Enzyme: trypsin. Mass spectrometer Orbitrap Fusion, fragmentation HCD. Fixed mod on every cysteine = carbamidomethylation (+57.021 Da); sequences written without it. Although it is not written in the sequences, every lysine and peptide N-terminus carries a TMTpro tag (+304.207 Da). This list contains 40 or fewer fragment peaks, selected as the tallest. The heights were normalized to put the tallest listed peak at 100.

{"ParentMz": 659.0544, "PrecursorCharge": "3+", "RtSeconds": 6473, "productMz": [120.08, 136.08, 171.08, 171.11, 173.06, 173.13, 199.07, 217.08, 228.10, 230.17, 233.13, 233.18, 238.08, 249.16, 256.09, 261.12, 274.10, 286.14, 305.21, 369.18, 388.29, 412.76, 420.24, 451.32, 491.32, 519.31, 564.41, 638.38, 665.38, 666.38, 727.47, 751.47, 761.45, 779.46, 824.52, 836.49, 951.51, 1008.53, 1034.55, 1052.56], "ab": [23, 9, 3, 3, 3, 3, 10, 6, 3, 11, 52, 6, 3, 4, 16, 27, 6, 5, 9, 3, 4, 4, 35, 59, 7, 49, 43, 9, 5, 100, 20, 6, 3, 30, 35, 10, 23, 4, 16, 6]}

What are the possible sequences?
DVFLGDTVPYIK
Confidence: firm, 99%
Alternative assignments: none found

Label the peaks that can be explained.
* 666.38 = b3
* 451.32 = y1
* 233.13 = internal PY-CO
* 519.31 = b2
* 564.41 = y2
* 824.52 = y4
* 420.24 = b1
* 779.46 = b4
* 261.12 = internal PY
* 951.51 = b6
* 120.08 = imm. F
* 727.47 = y3
* 1034.55 = b7-H2O
* 256.09 = internal GDT-H2O
* 836.49 = b5
* 199.07 = internal DT-H2O
* 638.38 = a3
* 136.08 = imm. Y
* 305.21 = intact tag
* 491.32 = a2
* 751.47 = a4
* 1052.56 = b7
* 274.10 = internal GDT
* 217.08 = internal DT
* 286.14 = internal LGD
* 412.76 = y4++
* 171.11 = internal LG
* 173.06 = internal GD
* 761.45 = b4-H2O

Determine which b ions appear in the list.
b1, b2, b3, b4, b5, b6 and b7.

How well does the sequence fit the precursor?
theoretical_mz=659.0514; error=+4.6 ppm.

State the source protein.
PDZ domain-containing protein 8 (Pdzd8, D3ZXY2), residues 146 to 157.

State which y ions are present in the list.
y1, y2, y3 and y4.